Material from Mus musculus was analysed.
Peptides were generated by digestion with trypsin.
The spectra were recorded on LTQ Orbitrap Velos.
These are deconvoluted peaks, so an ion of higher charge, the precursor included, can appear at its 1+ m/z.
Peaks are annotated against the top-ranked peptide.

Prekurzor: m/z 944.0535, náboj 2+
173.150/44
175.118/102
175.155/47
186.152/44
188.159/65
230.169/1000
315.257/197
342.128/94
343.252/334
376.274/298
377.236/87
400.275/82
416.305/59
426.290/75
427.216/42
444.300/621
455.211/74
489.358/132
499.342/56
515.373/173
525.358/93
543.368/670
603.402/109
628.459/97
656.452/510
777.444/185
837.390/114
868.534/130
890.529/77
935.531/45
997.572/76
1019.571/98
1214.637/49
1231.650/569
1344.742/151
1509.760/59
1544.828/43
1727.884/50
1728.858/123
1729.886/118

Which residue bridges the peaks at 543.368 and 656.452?
Spacing 113.084 -> leucine or isoleucine (L/I), residue mass 113.084.

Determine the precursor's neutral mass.
1886.092 Da, found by subtracting 1.00728 from the m/z and multiplying the difference by 2.

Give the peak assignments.
y1 +K[TMT6plex] at 376.274; y2 +L at 489.358; y3 +N at 603.402; y4 +C[Propionamide] at 777.444; y5 +L at 890.529; y6 +E at 1019.571; y8 +PD at 1231.650; y9 +L at 1344.742; b1 +[TMT6plex]-L at 343.252; b2 +T at 444.300; b3 +V at 543.368; b4 +L at 656.452; b6 +PD at 868.534; b7 +E at 997.572; b2-H2O at 426.290; b3-H2O at 525.358; a1 at 315.257; a2 at 416.305; a3 at 515.373; a4 at 628.459; precursor-NH3 2+ at 935.531; PDE internal at 342.128; LPDE internal at 455.211; intact tag at 230.169

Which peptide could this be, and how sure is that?
[TMT6plex]-LTVLPDELC[Propionamide]NLK[TMT6plex] (0.99)

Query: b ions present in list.
b1, b2, b3, b4, b6 and b7.

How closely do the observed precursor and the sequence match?
Compared with the calculated m/z (944.0549), the error amounts to -1.5 ppm.